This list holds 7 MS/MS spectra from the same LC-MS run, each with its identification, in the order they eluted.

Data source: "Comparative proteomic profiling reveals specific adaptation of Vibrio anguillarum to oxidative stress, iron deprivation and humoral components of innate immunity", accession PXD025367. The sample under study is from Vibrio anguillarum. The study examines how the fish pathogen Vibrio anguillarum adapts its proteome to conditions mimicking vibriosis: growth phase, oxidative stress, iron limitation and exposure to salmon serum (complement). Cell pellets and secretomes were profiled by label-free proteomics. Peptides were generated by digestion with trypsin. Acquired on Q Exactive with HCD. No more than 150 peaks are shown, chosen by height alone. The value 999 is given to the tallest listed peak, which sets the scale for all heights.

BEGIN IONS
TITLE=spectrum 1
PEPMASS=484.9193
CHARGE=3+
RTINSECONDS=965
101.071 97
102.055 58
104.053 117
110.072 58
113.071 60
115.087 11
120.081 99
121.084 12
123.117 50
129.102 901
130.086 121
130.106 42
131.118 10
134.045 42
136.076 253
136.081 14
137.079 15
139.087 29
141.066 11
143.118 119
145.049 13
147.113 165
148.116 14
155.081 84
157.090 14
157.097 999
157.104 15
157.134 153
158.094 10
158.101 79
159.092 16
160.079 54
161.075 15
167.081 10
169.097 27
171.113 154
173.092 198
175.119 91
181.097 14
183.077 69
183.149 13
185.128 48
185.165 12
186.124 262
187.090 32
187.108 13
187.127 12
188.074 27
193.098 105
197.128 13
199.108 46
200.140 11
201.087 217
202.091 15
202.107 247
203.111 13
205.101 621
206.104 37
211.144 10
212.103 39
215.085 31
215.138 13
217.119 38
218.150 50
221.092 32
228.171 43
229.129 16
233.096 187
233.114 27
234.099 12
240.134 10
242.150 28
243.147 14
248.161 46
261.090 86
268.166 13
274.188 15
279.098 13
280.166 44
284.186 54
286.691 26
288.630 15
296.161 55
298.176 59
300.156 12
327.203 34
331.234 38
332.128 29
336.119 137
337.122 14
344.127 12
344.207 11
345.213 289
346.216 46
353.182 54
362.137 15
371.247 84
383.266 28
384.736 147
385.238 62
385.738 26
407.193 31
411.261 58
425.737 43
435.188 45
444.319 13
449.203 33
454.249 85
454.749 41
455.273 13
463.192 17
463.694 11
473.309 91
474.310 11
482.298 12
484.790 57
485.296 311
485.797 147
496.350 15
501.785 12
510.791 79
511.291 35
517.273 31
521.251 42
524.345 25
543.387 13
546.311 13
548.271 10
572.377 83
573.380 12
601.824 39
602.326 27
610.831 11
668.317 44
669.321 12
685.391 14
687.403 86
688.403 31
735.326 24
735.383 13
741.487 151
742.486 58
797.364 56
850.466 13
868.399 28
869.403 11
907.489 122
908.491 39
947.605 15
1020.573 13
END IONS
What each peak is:
147.113 y1
248.161 y2
345.213 y3
473.309 y4
572.377 y5
286.691 y5^2
687.403 y6
344.207 y6^2
850.466 y7
425.737 y7^2
907.489 y8
454.249 y8^2
1020.573 y9
510.791 y9^2
546.311 y10^2
610.831 y11^2
233.096 b2
362.137 b3
129.102 y1-H2O
130.086 y1-NH3
327.203 y3-H2O
501.785 y9-H2O^2
601.824 y11-H2O^2
215.085 b2-H2O
344.127 b3-H2O
205.101 a2
242.150 int ALG
332.128 int MEA
336.119 int GYD
435.188 int GYDV
449.203 int LGYD
102.055 imm E
104.053 imm M
136.076 imm Y
130.106 y1-H2O 13C
137.079 imm Y 13C
148.116 y1 13C
206.104 a2 13C
234.099 b2 13C
337.122 int GYD 13C
346.216 y3 13C
454.749 y8^2 13C
474.310 y4 13C
511.291 y9^2 13C
573.380 y5 13C
602.326 y11-H2O^2 13C
688.403 y6 13C
908.491 y8 13C
Suggested sequence: TMEALGYDVKPTK
Chance of being right: 99%
Protein match: Glycine/betaine ABC transporter substrate-binding protein (proX, A0A077T7U5) | Protein's organism: Vibrio anguillarum | Neutral mass: 1451.736 Da

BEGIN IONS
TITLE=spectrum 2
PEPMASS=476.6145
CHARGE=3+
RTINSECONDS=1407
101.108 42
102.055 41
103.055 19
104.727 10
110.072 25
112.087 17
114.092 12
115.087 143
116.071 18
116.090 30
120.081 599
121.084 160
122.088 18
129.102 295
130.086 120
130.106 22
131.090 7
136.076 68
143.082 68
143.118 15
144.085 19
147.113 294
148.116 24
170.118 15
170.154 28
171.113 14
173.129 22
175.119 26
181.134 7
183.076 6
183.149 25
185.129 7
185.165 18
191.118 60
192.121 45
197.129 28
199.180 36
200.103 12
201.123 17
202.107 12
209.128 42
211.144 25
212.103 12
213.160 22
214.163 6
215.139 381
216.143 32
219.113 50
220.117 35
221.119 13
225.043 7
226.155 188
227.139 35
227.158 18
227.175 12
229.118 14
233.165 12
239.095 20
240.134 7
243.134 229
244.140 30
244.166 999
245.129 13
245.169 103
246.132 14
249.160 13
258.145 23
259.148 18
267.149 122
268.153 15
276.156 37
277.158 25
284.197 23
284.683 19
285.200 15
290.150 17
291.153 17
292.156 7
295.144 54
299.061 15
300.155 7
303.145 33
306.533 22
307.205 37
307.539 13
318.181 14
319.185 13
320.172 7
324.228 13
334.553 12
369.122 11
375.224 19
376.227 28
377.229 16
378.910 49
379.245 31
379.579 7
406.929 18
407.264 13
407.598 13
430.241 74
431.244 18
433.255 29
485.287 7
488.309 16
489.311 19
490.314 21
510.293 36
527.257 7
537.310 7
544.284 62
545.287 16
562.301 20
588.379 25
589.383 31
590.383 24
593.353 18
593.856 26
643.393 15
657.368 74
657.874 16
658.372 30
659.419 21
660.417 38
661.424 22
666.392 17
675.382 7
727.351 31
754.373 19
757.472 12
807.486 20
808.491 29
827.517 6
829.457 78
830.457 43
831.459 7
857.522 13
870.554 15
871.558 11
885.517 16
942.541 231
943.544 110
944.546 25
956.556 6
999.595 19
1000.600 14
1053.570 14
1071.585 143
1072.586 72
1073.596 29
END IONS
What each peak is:
147.113 y1
244.166 y2
593.353 y10^2
243.134 b2
675.382 b5
885.517 b7
129.102 y1-H2O
130.086 y1-NH3
226.155 y2-H2O
227.139 y2-NH3
657.368 b5-H2O
215.139 a2
857.522 a7
300.155 int LAD
324.228 int PLL
433.255 int IYR
510.293 int PLLAD
562.301 int EIYR
101.108 imm K
102.055 imm E
112.087 imm R-NH3
136.076 imm Y
130.106 y1-H2O 13C
131.090 y1-NH3 13C
148.116 y1 13C
216.143 a2 13C
227.158 y2-H2O 13C
244.140 b2 13C
245.169 y2 13C
593.856 y10^2 13C
658.372 b5-H2O 13C
Suggested sequence: IEIYRPLLADPK
Chance of being right: 90%
Neutral mass: 1426.822 Da

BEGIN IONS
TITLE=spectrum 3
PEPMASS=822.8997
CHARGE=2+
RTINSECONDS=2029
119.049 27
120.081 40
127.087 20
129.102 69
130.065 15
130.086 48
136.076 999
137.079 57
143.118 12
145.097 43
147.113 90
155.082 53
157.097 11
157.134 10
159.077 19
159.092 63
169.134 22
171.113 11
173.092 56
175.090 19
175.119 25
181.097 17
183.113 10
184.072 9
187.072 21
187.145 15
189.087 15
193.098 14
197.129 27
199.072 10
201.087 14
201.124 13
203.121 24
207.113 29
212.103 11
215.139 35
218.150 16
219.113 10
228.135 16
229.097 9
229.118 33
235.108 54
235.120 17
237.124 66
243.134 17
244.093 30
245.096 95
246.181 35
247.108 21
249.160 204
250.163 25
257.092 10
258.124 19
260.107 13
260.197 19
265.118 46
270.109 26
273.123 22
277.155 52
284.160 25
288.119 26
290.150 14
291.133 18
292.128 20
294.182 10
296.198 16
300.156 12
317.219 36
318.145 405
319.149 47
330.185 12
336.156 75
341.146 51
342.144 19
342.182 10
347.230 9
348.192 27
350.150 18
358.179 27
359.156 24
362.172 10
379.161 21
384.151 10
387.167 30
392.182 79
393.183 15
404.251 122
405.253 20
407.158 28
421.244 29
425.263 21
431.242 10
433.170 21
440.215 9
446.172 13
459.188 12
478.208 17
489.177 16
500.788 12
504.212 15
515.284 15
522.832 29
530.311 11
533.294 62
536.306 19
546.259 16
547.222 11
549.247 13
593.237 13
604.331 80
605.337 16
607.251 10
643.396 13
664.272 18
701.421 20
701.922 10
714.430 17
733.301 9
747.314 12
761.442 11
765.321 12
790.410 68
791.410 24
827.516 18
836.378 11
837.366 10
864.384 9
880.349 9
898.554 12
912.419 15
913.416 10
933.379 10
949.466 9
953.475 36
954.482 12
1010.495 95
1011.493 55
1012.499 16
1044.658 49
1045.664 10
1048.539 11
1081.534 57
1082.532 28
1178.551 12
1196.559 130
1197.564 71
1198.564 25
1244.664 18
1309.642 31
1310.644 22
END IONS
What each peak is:
147.113 y1
246.181 y2
317.219 y3
404.251 y4
533.294 y5
604.331 y6
790.410 y7
953.475 y8
1010.495 y9
1081.534 y10
1196.559 y11
1309.642 y12
173.092 b2
336.156 b3
129.102 y1-H2O
130.086 y1-NH3
515.284 y5-H2O
1178.551 y11-H2O
155.082 b2-H2O
318.145 b3-H2O
546.259 b5-H2O
145.097 a2
143.118 int AV-CO
159.077 int SA
171.113 int AV
187.072 int DA
201.087 int AE
201.124 int ID-CO
229.118 int ID
237.124 int TY-CO
244.093 int DAG
247.108 int TY-H2O
249.160 int YI-CO
258.124 int WA
265.118 int TY
270.109 int AES-H2O
277.155 int YI
288.119 int AES
292.128 int AGY
300.156 int IDA
350.150 int YW
359.156 int AESA
387.167 int WAE
392.182 int YID
407.158 int DAGY
478.208 int AGYW
136.076 imm Y
159.092 imm W
137.079 imm Y 13C
250.163 int YI-CO 13C
319.149 b3-H2O 13C
393.183 int YID 13C
405.253 y4 13C
605.337 y6 13C
791.410 y7 13C
954.482 y8 13C
1011.493 y9 13C
1012.499 y9 13C2
1082.532 y10 13C
1197.564 y11 13C
1198.564 y11 13C2
1310.644 y12 13C
Suggested sequence: ATYIDAGYWAESAVK
Chance of being right: 99%
Protein match: Phosphoserine aminotransferase (serC, A0AAW4AWH7) | Protein's organism: Vibrio anguillarum | Neutral mass: 1643.785 Da

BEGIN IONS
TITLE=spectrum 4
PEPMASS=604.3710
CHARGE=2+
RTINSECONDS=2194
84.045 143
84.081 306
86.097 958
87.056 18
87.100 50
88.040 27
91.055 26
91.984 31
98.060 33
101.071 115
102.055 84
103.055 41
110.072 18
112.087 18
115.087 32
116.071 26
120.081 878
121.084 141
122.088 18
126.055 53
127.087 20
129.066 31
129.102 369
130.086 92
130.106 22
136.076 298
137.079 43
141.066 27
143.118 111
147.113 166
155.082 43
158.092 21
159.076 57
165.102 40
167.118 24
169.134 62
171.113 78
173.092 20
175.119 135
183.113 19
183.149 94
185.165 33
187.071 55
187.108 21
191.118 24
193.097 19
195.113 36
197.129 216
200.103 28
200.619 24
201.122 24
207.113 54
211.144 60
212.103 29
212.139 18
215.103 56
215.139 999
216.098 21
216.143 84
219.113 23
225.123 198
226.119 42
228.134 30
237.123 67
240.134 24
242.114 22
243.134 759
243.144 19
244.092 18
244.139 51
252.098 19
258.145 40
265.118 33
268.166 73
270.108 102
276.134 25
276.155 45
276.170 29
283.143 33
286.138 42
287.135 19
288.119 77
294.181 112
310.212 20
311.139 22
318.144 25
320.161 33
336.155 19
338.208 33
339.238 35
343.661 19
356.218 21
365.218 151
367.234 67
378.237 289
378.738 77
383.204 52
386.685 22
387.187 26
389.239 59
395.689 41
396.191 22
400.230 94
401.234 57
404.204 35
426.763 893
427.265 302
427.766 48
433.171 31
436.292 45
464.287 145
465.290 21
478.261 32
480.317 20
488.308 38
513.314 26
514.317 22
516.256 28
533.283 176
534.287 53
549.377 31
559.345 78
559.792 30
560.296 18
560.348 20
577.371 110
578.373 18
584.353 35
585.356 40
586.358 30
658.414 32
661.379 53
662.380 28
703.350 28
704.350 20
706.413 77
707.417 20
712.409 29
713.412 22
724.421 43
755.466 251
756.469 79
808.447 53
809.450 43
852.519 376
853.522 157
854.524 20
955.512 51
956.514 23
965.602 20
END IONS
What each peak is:
147.113 y1
276.155 y2
389.239 y3
488.308 y4
559.345 y5
658.414 y6
755.466 y7
378.237 y7^2
852.519 y8
426.763 y8^2
965.602 y9
243.134 b2
356.218 b3
129.102 y1-H2O
130.086 y1-NH3
258.145 y2-H2O
225.123 b2-H2O
338.208 b3-H2O
102.055 a1
215.139 a2
143.118 int VA-CO
167.118 int PP-CO
169.134 int PV-CO
171.113 int VA
183.149 int LP-CO
195.113 int PP
197.129 int PV
211.144 int LP
268.166 int PVA
294.181 int PPV
365.218 int PPVA
367.234 int PVAV
464.287 int PPVAV
480.317 int PVAVL
577.371 int PPVAVL
84.045 imm E-H2O
84.081 imm K-NH3
86.097 imm L/I
87.100 imm L/I 13C
130.106 y1-H2O 13C
216.143 a2 13C
244.139 b2 13C
378.738 y7^2 13C
427.265 y8^2 13C
427.766 y8^2 13C2
465.290 int PPVAV 13C
560.348 y5 13C
578.373 int PPVAVL 13C
756.469 y7 13C
853.522 y8 13C
854.524 y8 13C2
Suggested sequence: ELLPPVAVLEK
Chance of being right: 99%
Neutral mass: 1206.727 Da

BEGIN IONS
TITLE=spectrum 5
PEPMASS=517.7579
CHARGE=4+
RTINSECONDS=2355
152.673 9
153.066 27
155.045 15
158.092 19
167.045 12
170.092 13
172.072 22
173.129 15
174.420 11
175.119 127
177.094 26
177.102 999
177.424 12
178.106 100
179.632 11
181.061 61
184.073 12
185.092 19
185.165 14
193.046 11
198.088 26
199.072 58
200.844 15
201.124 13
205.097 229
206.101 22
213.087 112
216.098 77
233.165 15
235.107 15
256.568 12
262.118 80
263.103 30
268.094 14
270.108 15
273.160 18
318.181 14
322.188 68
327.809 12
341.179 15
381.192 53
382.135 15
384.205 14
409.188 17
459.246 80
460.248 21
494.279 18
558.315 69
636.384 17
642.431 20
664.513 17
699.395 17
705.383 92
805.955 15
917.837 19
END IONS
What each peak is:
175.119 y1
322.188 y2
459.246 y3
558.315 y4
705.383 y5
205.097 b2
262.118 b3
409.188 b4
158.092 y1-NH3
177.102 a2
381.192 a4
172.072 int NG
173.129 int IS-CO
185.092 int PD-CO
198.088 int SQ-H2O
201.124 int IS
213.087 int PD
216.098 int SQ
270.108 int GPD
318.181 int GFI
384.205 int FVH
178.106 a2 13C
206.101 b2 13C
460.248 y3 13C
Suggested sequence: GFGFISQSNGGPDVFVHFR
Chance of being right: 90%
Protein match: Cold-shock protein (DYL72_00450, A0A191W407) | Protein's organism: Vibrio anguillarum | Neutral mass: 2067.002 Da

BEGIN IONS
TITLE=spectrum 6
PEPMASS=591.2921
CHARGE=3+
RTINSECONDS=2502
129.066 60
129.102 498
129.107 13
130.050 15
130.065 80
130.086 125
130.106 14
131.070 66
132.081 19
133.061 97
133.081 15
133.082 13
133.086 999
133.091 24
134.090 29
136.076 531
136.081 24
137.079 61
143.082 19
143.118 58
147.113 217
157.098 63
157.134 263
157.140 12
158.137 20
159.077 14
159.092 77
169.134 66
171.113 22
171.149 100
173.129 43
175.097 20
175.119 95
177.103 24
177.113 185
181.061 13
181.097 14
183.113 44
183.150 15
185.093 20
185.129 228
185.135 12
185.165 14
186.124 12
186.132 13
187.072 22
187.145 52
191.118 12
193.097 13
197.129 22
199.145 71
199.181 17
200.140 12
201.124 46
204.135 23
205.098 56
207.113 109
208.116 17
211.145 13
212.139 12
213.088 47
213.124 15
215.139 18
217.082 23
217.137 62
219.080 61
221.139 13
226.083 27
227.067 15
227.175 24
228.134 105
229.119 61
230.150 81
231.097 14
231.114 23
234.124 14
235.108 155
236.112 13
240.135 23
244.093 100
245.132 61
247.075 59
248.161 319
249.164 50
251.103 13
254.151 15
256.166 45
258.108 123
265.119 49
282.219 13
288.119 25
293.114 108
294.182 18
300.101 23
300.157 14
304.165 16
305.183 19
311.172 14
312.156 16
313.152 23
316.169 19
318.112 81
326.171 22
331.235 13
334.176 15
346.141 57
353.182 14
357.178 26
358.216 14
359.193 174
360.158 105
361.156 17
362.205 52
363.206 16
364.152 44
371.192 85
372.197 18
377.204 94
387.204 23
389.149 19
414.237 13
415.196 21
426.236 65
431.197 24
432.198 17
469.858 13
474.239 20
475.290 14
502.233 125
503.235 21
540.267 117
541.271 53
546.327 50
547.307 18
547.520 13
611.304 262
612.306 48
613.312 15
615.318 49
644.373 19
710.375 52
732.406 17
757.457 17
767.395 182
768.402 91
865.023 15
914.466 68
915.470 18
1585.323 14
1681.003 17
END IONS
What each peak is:
147.113 y1
248.161 y2
377.204 y3
540.267 y4
611.304 y5
710.375 y6
767.395 y7
914.466 y8
185.129 b2
256.166 b3
371.192 b4
502.233 b5
615.318 b6
129.102 y1-H2O
130.086 y1-NH3
230.150 y2-H2O
359.193 y3-H2O
353.182 b4-H2O
157.134 a2
474.239 a5
228.134 int GVA
258.108 int AAD
304.165 int FGV
318.112 int ADM
334.176 int VAY
346.141 int AYE-H2O
357.178 int LDQ
360.158 int DML
364.152 int AYE
389.149 int AADM
431.197 int ADML
136.076 imm Y
137.079 imm Y 13C
158.137 a2 13C
249.164 y2 13C
372.197 b4 13C
503.235 b5 13C
541.271 y4 13C
612.306 y5 13C
613.312 y5 13C2
768.402 y7 13C
915.470 y8 13C
Suggested sequence: LAADMLDQFGVAYETK
Chance of being right: 99%
Protein match: N5-carboxyaminoimidazole ribonucleotide mutase (purE, A0A1Q1LCW8) | Protein's organism: Vibrio anguillarum | Neutral mass: 1770.854 Da

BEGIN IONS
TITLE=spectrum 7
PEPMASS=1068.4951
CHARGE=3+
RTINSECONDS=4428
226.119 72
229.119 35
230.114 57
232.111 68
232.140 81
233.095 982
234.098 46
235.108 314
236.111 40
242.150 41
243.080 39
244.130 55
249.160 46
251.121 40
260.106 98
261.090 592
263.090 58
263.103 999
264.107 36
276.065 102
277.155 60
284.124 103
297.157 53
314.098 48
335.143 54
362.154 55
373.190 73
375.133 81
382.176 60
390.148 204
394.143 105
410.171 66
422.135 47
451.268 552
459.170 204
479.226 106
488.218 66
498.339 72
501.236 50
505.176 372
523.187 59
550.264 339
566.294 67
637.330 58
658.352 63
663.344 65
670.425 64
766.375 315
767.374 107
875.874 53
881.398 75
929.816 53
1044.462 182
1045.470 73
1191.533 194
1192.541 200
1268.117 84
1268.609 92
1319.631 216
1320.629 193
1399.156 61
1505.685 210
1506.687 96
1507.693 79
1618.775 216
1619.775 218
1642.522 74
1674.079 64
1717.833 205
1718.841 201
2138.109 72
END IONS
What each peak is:
451.268 y3
566.294 y4
637.330 y5
766.375 y6
881.398 y7
1044.462 y8
1191.533 y9
1319.631 y10
1505.685 y12
1618.775 y13
1717.833 y14
261.090 b2
523.187 b4
243.080 b2-H2O
390.148 b3-H2O
505.176 b4-H2O
233.095 a2
232.111 int C[+57.0215]V-CO
235.108 int FS
244.130 int DK
249.160 int YI-CO
260.106 int C[+57.0215]V
263.103 int FD
276.065 int DC[+57.0215]
277.155 int YI
373.190 int C[+57.0215]VL
375.133 int DC[+57.0215]V
394.143 int MFD
410.171 int FDF
488.218 int DC[+57.0215]VL
234.098 a2 13C
236.111 int FS 13C
264.107 int FD 13C
767.374 y6 13C
1045.470 y8 13C
1192.541 y9 13C
1320.629 y10 13C
1506.687 y12 13C
1507.693 y12 13C2
1619.775 y13 13C
1718.841 y14 13C
Suggested sequence: EMFDFSEDC[+57.0215]VLLVLADKFYDEADYIR
Chance of being right: 99%
Neutral mass: 3202.463 Da